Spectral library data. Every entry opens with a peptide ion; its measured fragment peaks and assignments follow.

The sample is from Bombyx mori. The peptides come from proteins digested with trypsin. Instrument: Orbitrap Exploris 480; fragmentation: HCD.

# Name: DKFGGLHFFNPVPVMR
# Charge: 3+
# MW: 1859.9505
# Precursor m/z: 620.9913
159.092(87) | 167.118(43) | 169.134(163) int. PV-CO | 171.077(47) | 175.120(207) y1
184.109(77) | 189.087(59) | 197.129(103) int. PV | 209.093(133) | 215.140(625)
226.119(272) b2-H2O | 244.131(141) b2 | 251.646(63) y4²⁺ | 262.118(72) int. FN | 285.135(67) int. HF
289.134(61) y2-NH3 | 298.120(360) | 304.166(48) | 315.205(53) | 317.219(46)
326.115(44) | 337.199(43) | 364.200(46) | 365.191(65) | 373.187(62) b3-H2O
378.197(111) b7²⁺ | 389.703(41) | 391.197(55) b3 | 451.732(46) b8²⁺ | 454.280(55)
484.270(112) y4-H2O | 485.257(140) y4-NH3 | 502.282(999) y4 | 511.266(59) | 512.264(147)
573.783(49) | 582.287(140) b10²⁺ | 601.352(48) y5 | 618.329(80) b6 | 631.331(94)
640.364(70) | 659.334(96) | 698.404(504) y6 | 735.888(61) y13²⁺ | 755.382(127) b7
765.432(101) | 766.425(48) | 773.375(59) | 792.410(44) | 806.398(48)
809.426(161) y14²⁺ | 812.446(226) y7 | 823.418(51) | 894.470(294) | 897.495(175)
902.459(51) b8 | 920.445(91) | 959.517(311) y8 | 970.486(56) | 997.515(159)
1025.516(184) | 1106.587(236) y9 | 1163.570(123) b10 | 1243.655(42) y10
$$$$
Confidence: 99%